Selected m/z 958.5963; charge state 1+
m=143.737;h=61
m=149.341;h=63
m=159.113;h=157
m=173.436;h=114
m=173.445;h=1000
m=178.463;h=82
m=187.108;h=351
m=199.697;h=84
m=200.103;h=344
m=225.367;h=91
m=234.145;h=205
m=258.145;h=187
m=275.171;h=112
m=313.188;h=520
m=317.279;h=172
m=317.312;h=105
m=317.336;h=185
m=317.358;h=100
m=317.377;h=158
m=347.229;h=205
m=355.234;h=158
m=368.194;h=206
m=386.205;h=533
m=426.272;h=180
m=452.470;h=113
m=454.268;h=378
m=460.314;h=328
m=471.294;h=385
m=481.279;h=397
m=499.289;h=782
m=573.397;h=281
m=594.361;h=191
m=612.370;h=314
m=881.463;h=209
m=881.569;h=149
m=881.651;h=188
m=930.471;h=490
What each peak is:
159.113 → a2
187.108 → b2
200.103 → int AQ
234.145 → y2
258.145 → b3
313.188 → int AQL
347.229 → y3
355.234 → int QLL
368.194 → b4-H2O
386.205 → b4
426.272 → int AQLL
460.314 → y4
471.294 → a5
481.279 → b5-H2O
499.289 → b5
573.397 → y5
594.361 → b6-H2O
612.370 → b6
Best match: SVAQLLLSK
Confidence: 99%
Modified residues: none | Chemical formula: C43H79N11O13 | Error: +3.3 ppm | Backbone bonds with an ion: 6 of 8 | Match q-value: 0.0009 | From protein: Lysine-specific demethylase 5A (KDM5A, P29375) | Measured neutral mass: 957.589 Da | Order not shown by the fragments: S1-V2, S8-K9

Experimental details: Sample from Homo sapiens. HLA class I immunopeptidome of a patient-derived epithelioid mesothelioma cell line, explored to find candidate tumor antigens (cancer testis antigens, endogenous retrovirus-derived and modified peptides) for vaccines. HLA-I peptides were immunoprecipitated from one cell line and fractionated into 10 pooled RP-HPLC fractions, each analysed by LC-MS/MS. Proteolytic digestion was not part of the sample preparation. Mass spectrometer: Orbitrap Fusion.